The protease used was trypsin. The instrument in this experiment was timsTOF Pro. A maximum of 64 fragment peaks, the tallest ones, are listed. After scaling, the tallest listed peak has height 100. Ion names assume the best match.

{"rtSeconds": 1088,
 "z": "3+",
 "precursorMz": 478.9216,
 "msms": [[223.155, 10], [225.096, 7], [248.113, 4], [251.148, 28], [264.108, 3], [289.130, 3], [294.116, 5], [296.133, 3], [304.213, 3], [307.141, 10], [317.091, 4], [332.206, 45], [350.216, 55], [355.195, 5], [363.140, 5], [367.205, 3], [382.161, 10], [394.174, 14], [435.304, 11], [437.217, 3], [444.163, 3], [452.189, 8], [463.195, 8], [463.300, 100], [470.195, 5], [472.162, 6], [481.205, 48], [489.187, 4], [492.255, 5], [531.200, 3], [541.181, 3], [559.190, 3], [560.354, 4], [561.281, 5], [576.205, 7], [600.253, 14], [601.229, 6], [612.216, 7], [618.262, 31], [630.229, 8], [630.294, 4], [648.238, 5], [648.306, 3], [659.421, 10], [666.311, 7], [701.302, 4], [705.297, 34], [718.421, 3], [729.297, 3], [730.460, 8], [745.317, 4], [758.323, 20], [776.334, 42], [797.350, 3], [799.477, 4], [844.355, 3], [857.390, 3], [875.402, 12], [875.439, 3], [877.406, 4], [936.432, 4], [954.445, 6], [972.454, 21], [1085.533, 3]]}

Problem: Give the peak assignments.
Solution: 223.155: a2, 225.096: internal-SH, 251.148: b2, 289.130: y2-H2O, 296.133: internal-ASH, 307.141: y2, 332.206: b3-H2O, 350.216: b3, 355.195: internal-PVAS, 394.174: y3, 435.304: a4, 463.195: y4-H2O, 463.300: b4, 472.162: internal-HSSC[+57.0215], 481.205: y4, 492.255: internal-PVASH, 560.354: b5, 600.253: y5-H2O, 601.229: y5-NH3, 618.262: y5, 659.421: b6, 705.297: y6, 730.460: b7, 758.323: y7-H2O, 776.334: y7, 799.477: b8-H2O, 857.390: y8-H2O, 875.402: y8, 954.445: y9-H2O, 972.454: y9, 1085.533: y10

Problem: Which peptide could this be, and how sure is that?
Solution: HLVLPVASHSSC[+57.0215]K
Match probability: 0.99

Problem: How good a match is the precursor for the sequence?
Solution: The m/z should be 478.9222 in theory, so the error is -1.4 ppm.

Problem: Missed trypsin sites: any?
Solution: Count: 0.

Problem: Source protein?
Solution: Peptidase S1 domain-containing protein (GSONMT00030399001, A0A060YZR6, Oncorhynchus mykiss), residues 238 to 250; it is shared, with other genes numbering 2.